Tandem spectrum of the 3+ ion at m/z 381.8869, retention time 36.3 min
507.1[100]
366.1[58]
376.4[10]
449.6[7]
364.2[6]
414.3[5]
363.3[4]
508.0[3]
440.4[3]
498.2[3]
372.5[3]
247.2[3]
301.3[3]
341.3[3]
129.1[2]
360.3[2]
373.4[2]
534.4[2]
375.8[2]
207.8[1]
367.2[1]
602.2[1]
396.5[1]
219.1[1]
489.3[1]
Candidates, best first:
- MDELIKPAVK (99%)
Error: +1.7 ppm; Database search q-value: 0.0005; From protein: Valine--tRNA ligase (valS, A0A1M5ZU27); Taxon: Butyrivibrio fibrisolvens; Stretches of unproven order: E3-K6, P7-K10
Peaks accounted for:
129.1,y1-H2O
247.2,b2
366.1,b6++
440.4,y8-H2O++
507.1,y9++

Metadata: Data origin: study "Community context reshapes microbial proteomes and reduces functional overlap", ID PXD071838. Seven gut bacterial species were grown in YCFA medium with wheat straw fiber or fructose as single cultures, pairwise cultures and four-member consortia to test how community partners reshape each species' proteome. Cell pellets and culture supernatants were profiled by GeLC-MS/MS or fractionated shotgun proteomics. The protein sample was treated with trypsin for digestion. Fragmentation: CID. Low-resolution MS/MS; allow 0.5 m/z on fragment masses.